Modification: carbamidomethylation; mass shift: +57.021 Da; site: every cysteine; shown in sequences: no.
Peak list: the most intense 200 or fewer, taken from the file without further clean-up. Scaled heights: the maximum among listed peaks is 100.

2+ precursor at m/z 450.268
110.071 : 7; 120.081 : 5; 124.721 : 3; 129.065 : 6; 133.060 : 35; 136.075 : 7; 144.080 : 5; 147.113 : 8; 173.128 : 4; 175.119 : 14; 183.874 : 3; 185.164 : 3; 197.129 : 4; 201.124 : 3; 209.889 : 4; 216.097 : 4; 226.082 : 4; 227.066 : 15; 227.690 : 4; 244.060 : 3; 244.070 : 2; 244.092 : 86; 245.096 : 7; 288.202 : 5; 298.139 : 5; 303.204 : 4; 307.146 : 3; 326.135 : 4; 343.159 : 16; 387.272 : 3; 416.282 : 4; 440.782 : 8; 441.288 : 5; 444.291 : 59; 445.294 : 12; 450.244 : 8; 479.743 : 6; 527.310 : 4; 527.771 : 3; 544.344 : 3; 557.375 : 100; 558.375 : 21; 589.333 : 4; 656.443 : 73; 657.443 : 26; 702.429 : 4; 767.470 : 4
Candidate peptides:
1. DQVLGVLR	near certain, 99%
Elemental formula: C39H70N12O12
Cleavages seen: 6 of 7
Protein: Tumor necrosis factor alpha-induced protein 2 (TNFAIP2, Q03169)
Protein positions: 134-141
Taxon: Homo sapiens
Annotation: 175.119 [y1]; 216.097 [a2]; 226.082 [b2-H2O]; 227.066 [b2-NH3]; 244.092 [b2]; 245.096 [b2 isotope]; 288.202 [y2]; 326.135 [b3-NH3]; 343.159 [b3]; 387.272 [y3]; 444.291 [y4]; 445.294 [y4 isotope]; 557.375 [y5]; 558.375 [y5 isotope]; 656.443 [y6]; 657.443 [y6 isotope]; 767.470 [y7-NH3]

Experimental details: The sample comes from Homo sapiens. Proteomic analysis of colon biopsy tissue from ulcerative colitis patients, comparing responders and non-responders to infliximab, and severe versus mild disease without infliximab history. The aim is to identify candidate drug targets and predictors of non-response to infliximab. The digesting enzyme was trypsin. Fragmentation was carried out by HCD, with Orbitrap Exploris 480 as the instrument.